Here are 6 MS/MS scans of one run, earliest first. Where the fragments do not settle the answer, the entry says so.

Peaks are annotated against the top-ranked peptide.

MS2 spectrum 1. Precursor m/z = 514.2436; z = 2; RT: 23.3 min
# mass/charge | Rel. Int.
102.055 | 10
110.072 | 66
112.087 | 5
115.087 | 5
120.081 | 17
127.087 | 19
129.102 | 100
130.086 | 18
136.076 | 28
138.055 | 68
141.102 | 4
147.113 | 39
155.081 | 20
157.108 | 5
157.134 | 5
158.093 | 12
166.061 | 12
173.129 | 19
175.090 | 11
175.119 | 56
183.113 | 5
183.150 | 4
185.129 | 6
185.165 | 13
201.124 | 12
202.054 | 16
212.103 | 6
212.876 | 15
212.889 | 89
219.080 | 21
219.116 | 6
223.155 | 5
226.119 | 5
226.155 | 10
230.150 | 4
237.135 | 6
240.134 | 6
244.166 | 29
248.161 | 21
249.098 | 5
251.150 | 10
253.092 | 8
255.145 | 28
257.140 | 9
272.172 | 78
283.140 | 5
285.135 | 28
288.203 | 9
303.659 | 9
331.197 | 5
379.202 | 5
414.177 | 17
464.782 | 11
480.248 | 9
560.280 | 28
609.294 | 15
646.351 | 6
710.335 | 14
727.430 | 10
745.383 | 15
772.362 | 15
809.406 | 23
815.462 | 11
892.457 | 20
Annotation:
147.11,y1
248.16,y2
379.20,y3
480.25,y4
609.29,y5
710.34,y6
809.41,y7
219.08,b2
129.10,y1-H2O
130.09,y1-NH3
230.15,y2-H2O
155.08,b2-CH4SO
102.06,imm E
Best candidate: AM(+15.99)VTETMTK (0.90)
Intensity explained: 25% | Observed mass: 1026.473 Da

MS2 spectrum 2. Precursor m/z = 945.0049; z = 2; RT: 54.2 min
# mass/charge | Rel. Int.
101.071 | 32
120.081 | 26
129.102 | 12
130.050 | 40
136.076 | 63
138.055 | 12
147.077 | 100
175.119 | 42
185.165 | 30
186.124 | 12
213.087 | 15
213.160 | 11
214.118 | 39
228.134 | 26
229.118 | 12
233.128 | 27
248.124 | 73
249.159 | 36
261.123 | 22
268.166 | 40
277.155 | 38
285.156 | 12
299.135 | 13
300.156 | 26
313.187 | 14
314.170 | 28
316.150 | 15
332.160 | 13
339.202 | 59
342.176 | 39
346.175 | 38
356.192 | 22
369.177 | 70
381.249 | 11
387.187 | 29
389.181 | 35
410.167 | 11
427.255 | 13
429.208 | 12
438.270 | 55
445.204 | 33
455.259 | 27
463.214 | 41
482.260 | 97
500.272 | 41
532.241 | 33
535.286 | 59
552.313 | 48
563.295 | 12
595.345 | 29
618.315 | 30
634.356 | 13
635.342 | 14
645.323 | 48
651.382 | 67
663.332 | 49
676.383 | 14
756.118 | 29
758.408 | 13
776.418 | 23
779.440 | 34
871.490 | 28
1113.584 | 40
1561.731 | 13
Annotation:
147.08,y1
248.12,y2
463.21,y4
1113.58,y11
277.16,b2
663.33,b6
776.42,b7
130.05,y1-NH3
445.20,y4-H2O
346.18,b3-H2O
645.32,b6-H2O
758.41,b7-H2O
249.16,a2
635.34,a6
268.17,internal PVA
285.16,internal AVN
300.16,internal VEA
313.19,internal VNV
314.17,internal EAL
316.15,internal SVE
339.20,internal PVAA
342.18,internal NVQ
356.19,internal AAVN
381.25,internal ALPV
387.19,internal SVEA
429.21,internal NVQS
438.27,internal PVAAV
552.31,internal PVAAVN
101.07,imm Q
136.08,imm Y
Best candidate: IYSVEALPVAAVNVQSTQ (0.90)
Intensity explained: 53% | Observed mass: 1887.995 Da

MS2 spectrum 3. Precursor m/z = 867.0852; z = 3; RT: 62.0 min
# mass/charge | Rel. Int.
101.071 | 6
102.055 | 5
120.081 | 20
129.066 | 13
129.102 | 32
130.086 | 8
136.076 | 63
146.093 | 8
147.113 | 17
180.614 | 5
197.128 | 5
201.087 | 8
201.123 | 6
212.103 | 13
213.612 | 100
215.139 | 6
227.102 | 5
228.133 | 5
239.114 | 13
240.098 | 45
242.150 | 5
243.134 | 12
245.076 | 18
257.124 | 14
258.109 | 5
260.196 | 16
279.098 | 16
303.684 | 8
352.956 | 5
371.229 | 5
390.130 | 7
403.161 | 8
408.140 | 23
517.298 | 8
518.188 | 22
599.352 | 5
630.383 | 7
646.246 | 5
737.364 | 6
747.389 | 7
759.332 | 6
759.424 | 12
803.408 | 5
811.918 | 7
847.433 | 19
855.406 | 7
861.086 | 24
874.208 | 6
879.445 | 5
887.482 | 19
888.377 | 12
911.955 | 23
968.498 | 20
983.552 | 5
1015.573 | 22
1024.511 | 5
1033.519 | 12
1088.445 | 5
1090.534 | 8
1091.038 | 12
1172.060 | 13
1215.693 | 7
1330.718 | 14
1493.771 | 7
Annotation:
147.11,y1
260.20,y2
517.30,y4
630.38,y5
759.42,y6
887.48,y7
1015.57,y8
1215.69,y10
1330.72,y11
1493.77,y12
747.39,y12++
811.92,y13++
847.43,y14++
911.96,y15++
968.50,y16++
1090.53,y18++
1172.06,y19++
257.12,b2
129.10,y1-H2O
130.09,y1-NH3
371.23,y3-NH3
803.41,y13-NH3++
1024.51,y17-NH3++
239.11,b2-H2O
240.10,b2-NH3
403.16,b3-NH3
518.19,b4-NH3
646.25,b5-H2O
759.33,b6-H2O
888.38,b7-H2O
1088.45,b9-H2O
101.07,a1
861.09,precursor-H2O+++
201.09,internal EA
201.12,internal SL
215.14,internal EL-CO
242.15,internal QL
243.13,internal EL
245.08,internal DE
258.11,internal QE
279.10,internal YD
390.13,internal YDE-H2O
408.14,internal YDE
102.06,imm E
136.08,imm Y
1091.04,y18++ 13C
Best candidate: QQYDELEAEYDSLKQELEQLK (0.99)
Intensity explained: 73% | Observed mass: 2598.234 Da

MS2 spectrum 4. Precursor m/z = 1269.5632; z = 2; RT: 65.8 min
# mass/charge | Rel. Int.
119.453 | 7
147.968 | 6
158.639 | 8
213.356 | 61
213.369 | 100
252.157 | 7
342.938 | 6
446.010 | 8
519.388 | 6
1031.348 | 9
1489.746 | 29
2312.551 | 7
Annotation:
1489.75,y13
Best candidate: (-17.03)-QEM(+15.99)LQC(+57.02)M(+15.99)LGGVQC(+57.02)RLDSNVER (0.60)
Observed mass: 2537.112 Da

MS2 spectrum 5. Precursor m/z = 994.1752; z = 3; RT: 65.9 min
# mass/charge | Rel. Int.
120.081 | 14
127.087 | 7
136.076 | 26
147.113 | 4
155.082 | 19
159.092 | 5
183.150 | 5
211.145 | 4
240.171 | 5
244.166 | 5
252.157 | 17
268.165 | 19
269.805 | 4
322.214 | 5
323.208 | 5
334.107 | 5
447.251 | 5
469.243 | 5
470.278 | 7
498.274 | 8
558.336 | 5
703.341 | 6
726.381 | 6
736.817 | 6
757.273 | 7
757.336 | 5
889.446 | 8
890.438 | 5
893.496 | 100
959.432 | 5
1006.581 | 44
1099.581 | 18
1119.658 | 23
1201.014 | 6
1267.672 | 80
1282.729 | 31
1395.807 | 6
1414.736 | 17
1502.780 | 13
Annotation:
558.34,y5
893.50,y8
447.25,y8++
1006.58,y9
1119.66,y10
1282.73,y11
1395.81,y12
155.08,b2
268.17,b3
498.27,b5
959.43,b9-NH3
127.09,a2
240.17,a3
470.28,a5
183.15,internal PL-CO
211.15,internal PL
334.11,internal AM(+15.99)D
136.08,imm Y
Best candidate: GPLMVNSNYYAM(+15.99)DLLYILPTHIQAAR (0.85)
Intensity explained: 57% | Observed mass: 2979.504 Da

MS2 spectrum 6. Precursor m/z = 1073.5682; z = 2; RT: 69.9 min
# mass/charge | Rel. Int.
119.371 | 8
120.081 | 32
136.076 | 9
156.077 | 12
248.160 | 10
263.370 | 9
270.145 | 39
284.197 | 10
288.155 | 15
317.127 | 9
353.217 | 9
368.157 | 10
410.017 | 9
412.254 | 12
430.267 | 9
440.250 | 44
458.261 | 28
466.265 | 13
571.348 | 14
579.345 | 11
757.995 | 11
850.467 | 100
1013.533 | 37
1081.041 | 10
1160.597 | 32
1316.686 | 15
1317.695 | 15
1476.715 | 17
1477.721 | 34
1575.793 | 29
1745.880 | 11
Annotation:
248.16,y2
466.27,y4
579.35,y5
850.47,y8
1013.53,y9
1160.60,y10
1316.69,y12
1476.72,y13
1575.79,y14
1745.88,y16
288.16,b3
458.26,b5
571.35,b6
270.15,b3-H2O
440.25,b5-H2O
430.27,a5
284.20,internal LIG
317.13,internal VC(+57.02)G
120.08,imm F
136.08,imm Y
1317.70,y12 13C
Best candidate: SSLIGIVC(+57.02)GVFYPSSLAFTK (0.99)
Intensity explained: 80% | Observed mass: 2145.122 Da

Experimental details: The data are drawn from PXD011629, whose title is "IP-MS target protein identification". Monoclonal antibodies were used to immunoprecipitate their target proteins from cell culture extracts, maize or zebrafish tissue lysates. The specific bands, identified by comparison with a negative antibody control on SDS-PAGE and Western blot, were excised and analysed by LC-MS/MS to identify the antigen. Recorded for this sample: material: SDS-PAGE gel band of immunoprecipitate; treatment: immunoprecipitation with monoclonal antibody; extract: antibody pull-down, in-gel digest. The digestion used trypsin. Ions fragmented via HCD.